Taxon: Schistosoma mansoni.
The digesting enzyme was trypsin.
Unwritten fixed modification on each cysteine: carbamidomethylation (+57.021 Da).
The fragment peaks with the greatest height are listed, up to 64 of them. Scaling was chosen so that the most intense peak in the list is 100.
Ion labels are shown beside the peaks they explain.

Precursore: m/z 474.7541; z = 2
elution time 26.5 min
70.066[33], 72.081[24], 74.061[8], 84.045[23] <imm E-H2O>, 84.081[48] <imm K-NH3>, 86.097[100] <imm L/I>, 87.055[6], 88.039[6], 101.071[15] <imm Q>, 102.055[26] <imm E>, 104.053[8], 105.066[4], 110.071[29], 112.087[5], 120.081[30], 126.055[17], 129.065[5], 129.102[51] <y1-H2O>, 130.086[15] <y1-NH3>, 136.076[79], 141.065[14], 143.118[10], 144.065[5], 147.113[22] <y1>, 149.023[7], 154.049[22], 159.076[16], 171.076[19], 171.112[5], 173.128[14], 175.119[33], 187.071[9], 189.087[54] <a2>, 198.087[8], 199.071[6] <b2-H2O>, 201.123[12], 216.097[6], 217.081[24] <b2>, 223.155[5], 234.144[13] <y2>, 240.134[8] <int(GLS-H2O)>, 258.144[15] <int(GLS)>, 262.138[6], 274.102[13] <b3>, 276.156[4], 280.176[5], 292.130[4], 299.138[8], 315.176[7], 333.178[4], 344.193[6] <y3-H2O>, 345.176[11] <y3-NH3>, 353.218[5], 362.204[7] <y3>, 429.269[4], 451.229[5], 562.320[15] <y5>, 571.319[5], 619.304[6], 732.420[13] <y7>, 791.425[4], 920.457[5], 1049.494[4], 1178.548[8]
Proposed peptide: SEGLSLQSK (near certain, 99%)
PTMs: none; Chemical formula: C39H69N11O16; Theoretical neutral mass: 947.4924 Da; Precursor mass error: +1.3 ppm; Intensity explained: 48%; Bond coverage: 6 of 8; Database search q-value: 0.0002; Taxon: Schistosoma mansoni; Observed mass: 947.494 Da; Order taken from the database: S1-E2, S5-L6